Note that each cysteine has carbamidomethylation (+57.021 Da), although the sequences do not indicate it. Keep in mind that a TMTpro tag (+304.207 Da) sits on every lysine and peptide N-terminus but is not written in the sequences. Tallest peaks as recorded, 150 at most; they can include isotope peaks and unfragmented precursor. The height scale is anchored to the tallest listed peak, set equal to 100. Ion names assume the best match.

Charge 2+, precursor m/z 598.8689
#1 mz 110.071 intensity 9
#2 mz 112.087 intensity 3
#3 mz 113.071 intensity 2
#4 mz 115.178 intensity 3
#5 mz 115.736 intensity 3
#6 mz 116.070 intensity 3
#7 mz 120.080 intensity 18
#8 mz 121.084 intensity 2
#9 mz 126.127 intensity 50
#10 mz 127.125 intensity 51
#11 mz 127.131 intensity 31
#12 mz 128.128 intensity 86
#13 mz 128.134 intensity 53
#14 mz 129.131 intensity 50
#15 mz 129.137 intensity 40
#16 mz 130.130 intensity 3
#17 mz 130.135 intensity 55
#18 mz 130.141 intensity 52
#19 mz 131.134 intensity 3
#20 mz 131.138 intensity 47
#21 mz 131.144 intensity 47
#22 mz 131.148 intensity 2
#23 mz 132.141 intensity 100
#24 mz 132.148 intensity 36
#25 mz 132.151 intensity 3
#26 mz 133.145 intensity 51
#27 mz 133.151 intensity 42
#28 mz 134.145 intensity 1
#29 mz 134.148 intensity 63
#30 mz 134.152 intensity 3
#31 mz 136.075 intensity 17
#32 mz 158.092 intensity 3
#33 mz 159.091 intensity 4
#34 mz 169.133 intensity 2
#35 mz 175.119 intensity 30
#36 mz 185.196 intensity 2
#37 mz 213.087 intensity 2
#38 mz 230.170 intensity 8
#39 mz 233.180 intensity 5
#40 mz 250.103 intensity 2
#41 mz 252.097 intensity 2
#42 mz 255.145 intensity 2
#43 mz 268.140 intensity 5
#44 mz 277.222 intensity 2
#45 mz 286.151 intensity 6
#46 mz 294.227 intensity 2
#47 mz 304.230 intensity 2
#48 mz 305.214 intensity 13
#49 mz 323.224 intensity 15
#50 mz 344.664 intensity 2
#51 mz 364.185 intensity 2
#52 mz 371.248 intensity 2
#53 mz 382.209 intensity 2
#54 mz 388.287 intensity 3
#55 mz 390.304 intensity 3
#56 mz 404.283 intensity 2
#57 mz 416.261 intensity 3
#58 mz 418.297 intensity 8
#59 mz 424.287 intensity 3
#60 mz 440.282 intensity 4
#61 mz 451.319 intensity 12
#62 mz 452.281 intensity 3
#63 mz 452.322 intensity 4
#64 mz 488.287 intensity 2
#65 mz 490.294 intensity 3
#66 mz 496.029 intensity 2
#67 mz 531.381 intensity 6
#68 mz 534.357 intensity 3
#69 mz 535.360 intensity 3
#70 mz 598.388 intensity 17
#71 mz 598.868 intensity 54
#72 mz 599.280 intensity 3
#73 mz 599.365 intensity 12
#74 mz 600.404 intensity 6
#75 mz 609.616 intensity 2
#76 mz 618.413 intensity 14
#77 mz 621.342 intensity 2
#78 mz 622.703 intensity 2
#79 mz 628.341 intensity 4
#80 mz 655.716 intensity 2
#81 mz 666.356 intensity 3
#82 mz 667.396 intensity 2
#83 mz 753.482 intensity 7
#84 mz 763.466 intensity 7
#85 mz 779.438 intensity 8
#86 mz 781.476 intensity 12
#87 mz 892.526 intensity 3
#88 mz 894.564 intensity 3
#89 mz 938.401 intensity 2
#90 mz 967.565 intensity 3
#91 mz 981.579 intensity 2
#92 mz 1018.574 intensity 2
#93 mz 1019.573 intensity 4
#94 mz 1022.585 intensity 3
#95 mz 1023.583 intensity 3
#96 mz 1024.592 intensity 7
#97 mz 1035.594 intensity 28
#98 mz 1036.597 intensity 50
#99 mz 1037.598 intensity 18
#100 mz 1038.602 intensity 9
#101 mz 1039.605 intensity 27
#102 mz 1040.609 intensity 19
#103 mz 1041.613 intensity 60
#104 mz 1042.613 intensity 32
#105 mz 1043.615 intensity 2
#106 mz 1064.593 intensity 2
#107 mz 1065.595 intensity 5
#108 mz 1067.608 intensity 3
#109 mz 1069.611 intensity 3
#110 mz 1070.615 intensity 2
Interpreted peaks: 132.141 (tag reporter), 128.128 (tag reporter), 134.148 (tag reporter), 130.135 (tag reporter), 598.868 (prec++), 128.134 (tag reporter), 130.141 (tag reporter), 133.145 (tag reporter), 127.125 (tag reporter), 126.127 (tag reporter), 129.131 (tag reporter), 131.138 (tag reporter), 131.144 (tag reporter), 133.151 (tag reporter), 129.137 (tag reporter), 132.148 (tag reporter), 127.131 (tag reporter), 175.119 (y1+), 136.075 (immonium Y), 618.413 (b3+), 305.214 (intact tag), 599.365 (prec++ isotope), 781.476 (b4+), 779.438 (y6+), 418.297 (b1+), 763.466 (b4-H2O+), 753.482 (a4+), 286.151 (y2-NH3+), 531.381 (b2+), 158.092 (y1-NH3+), 112.087 (immonium R-NH3), 666.356 (y5+), 134.152 (tag reporter), 132.151 (tag reporter), 894.564 (b5+), 131.134 (tag reporter), 390.304 (a1+), 130.130 (tag reporter), 416.261 (y3+), 131.148 (tag reporter), 364.185 (internal LSY), 134.145 (tag reporter)
First choice: LLSYIQR
Match confidence: very high, 98%
Chemical formula: C49[13C]7H94N12[15N]2O14
Mass error: -1.4 ppm
Bond coverage: 6 of 6
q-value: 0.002
From protein: Deoxynucleoside triphosphate triphosphohydrolase SAMHD1 (SAMHD1, Q9Y3Z3)
Position in protein: 100-106
Observed mass: 1195.723 Da

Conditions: The sample was obtained from Homo sapiens. Digestion was done with trypsin. Mass spectrometer Orbitrap Exploris 480, fragmentation HCD.